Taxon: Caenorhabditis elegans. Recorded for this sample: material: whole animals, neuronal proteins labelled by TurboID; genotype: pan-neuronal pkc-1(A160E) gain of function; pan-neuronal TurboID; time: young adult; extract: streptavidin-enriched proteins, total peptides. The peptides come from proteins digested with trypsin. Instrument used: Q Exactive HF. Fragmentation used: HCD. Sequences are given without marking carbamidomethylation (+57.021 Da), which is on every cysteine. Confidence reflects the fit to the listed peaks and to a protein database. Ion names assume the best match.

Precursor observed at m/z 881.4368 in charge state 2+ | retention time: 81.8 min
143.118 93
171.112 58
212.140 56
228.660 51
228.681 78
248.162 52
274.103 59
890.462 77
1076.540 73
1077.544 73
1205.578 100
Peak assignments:
- y2 +TK, 248.162
- y8, 890.462
- y9 +W, 1076.540
- y10 +E, 1205.578
- b2 +AV, 171.112
- a2, 143.118
- int GDT, 274.103
- y9+i, 1077.544
Best match: AVGDTIEWEDGKNVTK - good
Modified residues: none
Formula: C76H120N20O28
Precursor error: +0.5 ppm
Explained intensity: 76%
Bonds covered: 5 of 15
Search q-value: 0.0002
Protein's organism: Caenorhabditis elegans